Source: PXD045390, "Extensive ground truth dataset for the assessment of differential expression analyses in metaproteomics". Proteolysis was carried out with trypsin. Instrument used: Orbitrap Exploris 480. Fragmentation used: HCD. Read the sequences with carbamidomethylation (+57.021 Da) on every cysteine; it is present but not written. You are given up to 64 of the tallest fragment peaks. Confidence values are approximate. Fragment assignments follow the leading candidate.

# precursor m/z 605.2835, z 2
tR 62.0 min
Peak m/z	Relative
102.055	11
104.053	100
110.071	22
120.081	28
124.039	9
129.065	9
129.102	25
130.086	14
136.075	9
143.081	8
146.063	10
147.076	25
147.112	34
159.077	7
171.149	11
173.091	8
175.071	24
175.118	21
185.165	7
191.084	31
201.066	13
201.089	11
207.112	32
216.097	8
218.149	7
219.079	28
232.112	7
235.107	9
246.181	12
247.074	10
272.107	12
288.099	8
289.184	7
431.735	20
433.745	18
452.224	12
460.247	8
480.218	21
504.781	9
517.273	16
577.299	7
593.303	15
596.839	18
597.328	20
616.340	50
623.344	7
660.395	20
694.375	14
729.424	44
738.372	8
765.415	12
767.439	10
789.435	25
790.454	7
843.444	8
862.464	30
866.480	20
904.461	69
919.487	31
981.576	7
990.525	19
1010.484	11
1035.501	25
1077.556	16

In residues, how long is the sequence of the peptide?
Residue count: 11.

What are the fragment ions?
y(1)+ = 147.112 | y(2)+ = 246.181 | y(6)+ = 660.395 | y(7)+ = 789.435 | y(8)+ = 904.461 | y(9)+ = 1035.501 | b(2)+ = 175.071 | y(1)-H2O+ = 129.102 | y(1)-NH3+ = 130.086 | b(3)-H2O+ = 288.099 | a(2)+ = 147.076 | imm E = 102.055 | imm M = 104.053

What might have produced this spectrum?
  SSMDETEALVK - 0.99
Probable co-eluting peptide: MSAGPAADVYVK, 2+, precursor 604.80. Ions: b(2)+ = 219.079 | y(6)+ = 694.375 | y(7)+ = 765.415 | y(8)+ = 862.464 | y(9)+ = 919.487 | y(10)+ = 990.525 | y(11)+ = 1077.556